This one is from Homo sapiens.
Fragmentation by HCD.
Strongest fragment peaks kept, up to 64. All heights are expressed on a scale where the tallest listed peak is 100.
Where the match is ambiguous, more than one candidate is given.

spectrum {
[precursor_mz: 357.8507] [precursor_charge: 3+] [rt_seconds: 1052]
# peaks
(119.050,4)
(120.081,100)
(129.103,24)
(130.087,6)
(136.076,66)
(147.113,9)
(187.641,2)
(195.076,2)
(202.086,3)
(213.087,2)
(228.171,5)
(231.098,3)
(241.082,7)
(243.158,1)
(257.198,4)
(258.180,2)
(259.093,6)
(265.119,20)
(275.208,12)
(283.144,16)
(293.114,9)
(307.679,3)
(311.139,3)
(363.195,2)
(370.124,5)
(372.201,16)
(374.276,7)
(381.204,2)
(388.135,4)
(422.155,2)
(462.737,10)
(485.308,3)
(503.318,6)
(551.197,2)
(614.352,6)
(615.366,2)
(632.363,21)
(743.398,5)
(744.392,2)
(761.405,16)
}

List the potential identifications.
FYEEEVKK
Est. probability: 99%

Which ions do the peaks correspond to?
- Imm-F, 120.081
- y1-H2O, 129.103
- y1-NH3, 130.087
- Imm-Y, 136.076
- y1, 147.113
- y3++, 187.641
- int VK, 228.171
- int EE-CO, 231.098
- int EE-H2O, 241.082
- y4-H2O++, 243.158
- y2-H2O, 257.198
- y2-NH3, 258.180
- int EE, 259.093
- int YE-CO, 265.119
- y2, 275.208
- a2, 283.144
- int YE, 293.114
- y5-H2O++, 307.679
- b2, 311.139
- int EEE-H2O, 370.124
- y6-H2O++, 372.201
- y3, 374.276
- y6++, 381.204
- int EEE, 388.135
- int YEE, 422.155
- y7++, 462.737
- y4-H2O, 485.308
- y4, 503.318
- int YEEE, 551.197
- y5-H2O, 614.352
- y5, 632.363
- y6-H2O, 743.398
- y6, 761.405

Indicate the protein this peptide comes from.
Ethylmalonyl-CoA decarboxylase (ECHDC1, Q9NTX5), residues 38 to 45.

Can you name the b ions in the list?
b2.